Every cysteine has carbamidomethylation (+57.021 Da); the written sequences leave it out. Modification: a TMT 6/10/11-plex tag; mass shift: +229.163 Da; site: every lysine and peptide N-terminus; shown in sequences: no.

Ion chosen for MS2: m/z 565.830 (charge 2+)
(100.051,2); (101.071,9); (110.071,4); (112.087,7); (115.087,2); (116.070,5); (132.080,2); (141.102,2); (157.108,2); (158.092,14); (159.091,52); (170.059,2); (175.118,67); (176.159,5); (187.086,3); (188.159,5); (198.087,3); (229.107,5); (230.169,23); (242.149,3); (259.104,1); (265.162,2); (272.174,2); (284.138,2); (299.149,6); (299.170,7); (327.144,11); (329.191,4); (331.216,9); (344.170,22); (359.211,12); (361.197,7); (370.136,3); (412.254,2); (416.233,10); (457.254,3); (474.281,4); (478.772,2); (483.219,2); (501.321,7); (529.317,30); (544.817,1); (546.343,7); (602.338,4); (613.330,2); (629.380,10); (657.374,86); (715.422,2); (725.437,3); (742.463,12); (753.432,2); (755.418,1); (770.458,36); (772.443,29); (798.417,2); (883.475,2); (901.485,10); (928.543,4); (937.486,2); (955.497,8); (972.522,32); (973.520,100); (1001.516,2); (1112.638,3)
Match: EGLQIWR, 99%
Modifications: only the fixed ones | Calculated monoisotopic mass: 1129.6447 Da | Neutral mass: 1129.645 Da | Stretches of unproven order: none
Identified fragments: 175.118 [y1] | 361.197 [y2] | 474.281 [y3] | 602.338 [y4] | 715.422 [y5] | 772.443 [y6] | 359.211 [b1] | 416.233 [b2] | 529.317 [b3] | 657.374 [b4] | 770.458 [b5] | 157.108 [y1-H2O] | 158.092 [y1-NH3] | 344.170 [y2-NH3] | 457.254 [y3-NH3] | 755.418 [y6-NH3] | 753.432 [b5-NH3] | 331.216 [a1] | 501.321 [a3] | 629.380 [a4] | 742.463 [a5] | 242.149 [internal LQ] | 299.170 [internal GLQ] | 412.254 [internal GLQI] | 101.071 [Q immonium] | 112.087 [R-NH3 immonium] | 159.091 [W immonium] | 230.169 [whole tag]

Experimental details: The sample is from Nematostella vectensis. Recorded for this sample: material: decellularized mesoglea (extracellular matrix). Cleaved with trypsin. Instrument = Q Exactive.